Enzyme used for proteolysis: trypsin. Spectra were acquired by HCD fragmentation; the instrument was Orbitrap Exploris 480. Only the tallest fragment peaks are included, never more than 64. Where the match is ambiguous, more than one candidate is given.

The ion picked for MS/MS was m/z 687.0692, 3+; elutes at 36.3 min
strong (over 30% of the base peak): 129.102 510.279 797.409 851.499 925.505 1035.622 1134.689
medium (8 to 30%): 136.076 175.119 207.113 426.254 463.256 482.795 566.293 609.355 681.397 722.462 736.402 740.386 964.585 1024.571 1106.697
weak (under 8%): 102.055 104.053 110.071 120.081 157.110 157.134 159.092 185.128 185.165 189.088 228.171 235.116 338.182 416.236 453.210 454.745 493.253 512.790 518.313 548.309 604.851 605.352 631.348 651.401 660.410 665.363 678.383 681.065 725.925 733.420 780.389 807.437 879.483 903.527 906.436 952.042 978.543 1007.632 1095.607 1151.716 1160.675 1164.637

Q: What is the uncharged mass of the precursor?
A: By the relation M = (m/z − 1.00728) × 3, M is 2058.186 Da.

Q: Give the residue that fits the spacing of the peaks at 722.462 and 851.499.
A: The gap comes to 129.037. The residue that fits is glutamate (E), residue mass 129.043.

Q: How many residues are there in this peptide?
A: 18 residues long.

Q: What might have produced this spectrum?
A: {"RPELLLELAVKGMVPHTR": 0.99}

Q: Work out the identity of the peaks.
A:
* 175.119 = y1
* 510.279 = y4
* 740.386 = y6
* 797.409 = y7
* 925.505 = y8
* 463.256 = y8^2
* 1024.571 = y9
* 512.790 = y9^2
* 1095.607 = y10
* 548.309 = y10^2
* 604.851 = y11^2
* 903.527 = y16^2
* 952.042 = y17^2
* 722.462 = b6
* 851.499 = b7
* 426.254 = b7^2
* 964.585 = b8
* 482.795 = b8^2
* 1035.622 = b9
* 518.313 = b9^2
* 1134.689 = b10
* 660.410 = b12^2
* 725.925 = b13^2
* 157.110 = y1-H2O
* 493.253 = y4-NH3
* 780.389 = y7-NH3
* 454.745 = y8-NH3^2
* 651.401 = b12-H2O^2
* 1007.632 = a9
* 1106.697 = a10
* 681.065 = precursor-H2O^3
* 681.397 = precursor-NH3^3
* 157.134 = LA-CO internal
* 185.128 = LA internal
* 228.171 = VK internal
* 416.236 = VKGM internal
* 102.055 = immonium E
* 104.053 = immonium M
* 110.071 = immonium H
* 605.352 = y11^2 iso1

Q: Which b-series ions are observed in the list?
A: b6, b7, b8, b9, b10, b12 and b13.